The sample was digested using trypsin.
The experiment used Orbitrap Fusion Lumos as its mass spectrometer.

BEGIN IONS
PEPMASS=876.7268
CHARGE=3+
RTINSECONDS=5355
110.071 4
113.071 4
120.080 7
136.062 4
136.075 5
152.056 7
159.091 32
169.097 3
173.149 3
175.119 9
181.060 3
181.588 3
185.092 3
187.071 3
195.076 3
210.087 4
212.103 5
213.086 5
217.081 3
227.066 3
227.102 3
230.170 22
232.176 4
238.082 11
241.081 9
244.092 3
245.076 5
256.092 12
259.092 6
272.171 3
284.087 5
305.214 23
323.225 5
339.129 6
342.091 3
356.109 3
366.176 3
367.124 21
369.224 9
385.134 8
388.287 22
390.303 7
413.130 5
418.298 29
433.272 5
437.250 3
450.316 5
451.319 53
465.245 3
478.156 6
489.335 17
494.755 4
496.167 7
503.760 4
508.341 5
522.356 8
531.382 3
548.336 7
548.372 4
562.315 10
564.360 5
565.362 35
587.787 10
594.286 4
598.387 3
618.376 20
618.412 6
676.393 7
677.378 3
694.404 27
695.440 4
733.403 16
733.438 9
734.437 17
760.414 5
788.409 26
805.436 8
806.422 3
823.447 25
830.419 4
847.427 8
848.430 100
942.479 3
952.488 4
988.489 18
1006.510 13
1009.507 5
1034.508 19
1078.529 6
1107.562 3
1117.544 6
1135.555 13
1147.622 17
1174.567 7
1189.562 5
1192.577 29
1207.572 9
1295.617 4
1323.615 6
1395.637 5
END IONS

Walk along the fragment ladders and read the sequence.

Precursor neutral mass is 2627.159 Da (m/z 876.7268, charge state 3+).

y ladder as read from the C-terminus, with water plus a proton (19.018) as the base:
y1 451.319: +432.301 = K(+304.21)
y2 565.362: +114.043 = N
y3 694.404: +129.042 = E
y4 823.447: +129.043 = E
y5 952.488: +129.041 = E
y6 1009.507: +57.019 = G
Delta mass, final y ion to intact peptide (MH+): 1618.66 = an unresolved gap

b series, N-terminal residue first, counted from a proton (1.007):
b1 418.298: +417.291 = L/I with the terminal +304.21
b2 489.335: +71.037 = A
b3 618.376: +129.041 = E
b4 733.403: +115.027 = D
b5 848.430: +115.027 = D
b6 1034.508: +186.078 = W
b7 1135.555: +101.047 = T
b8 1192.577: +57.022 = G
b9 1323.615: +131.038 = M

Across the two ladders, b 1323.615 to the complement of y 1009.507: 296.05 = an unresolved gap

From these steps alone: [TMTpro]-LAEDDWTGM{296.05}GEEENK[TMTpro]. Any L could be I.

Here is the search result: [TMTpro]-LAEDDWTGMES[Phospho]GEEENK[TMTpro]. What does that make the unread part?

296.05 = ES[Phospho] (calculated 296.041)
Calculated mass 2627.160 Da; observed 2627.159 Da.

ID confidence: secure, 99%
Matched peaks:
451.32 → y1
565.36 → y2
694.40 → y3
823.45 → y4
952.49 → y5
1009.51 → y6
418.30 → b1
489.34 → b2
618.38 → b3
733.40 → b4
848.43 → b5
1034.51 → b6
1135.56 → b7
1192.58 → b8
1323.62 → b9
548.34 → y2-NH3
676.39 → y3-H2O
677.38 → y3-NH3
805.44 → y4-H2O
806.42 → y4-NH3
1078.53 → y7-H3PO4
1207.57 → y8-H3PO4
1395.64 → y10-H3PO4
830.42 → b5-H2O
1117.54 → b7-H2O
1174.57 → b8-H2O
390.30 → a1
1006.51 → a6
1107.56 → a7
1295.62 → a9
187.07 → int. GE
217.08 → int. ED-CO
227.07 → int. ED-H2O
241.08 → int. EE-H2O
244.09 → int. EN
245.08 → int. ED
259.09 → int. EE
159.09 → immonium W
305.21 → tag ion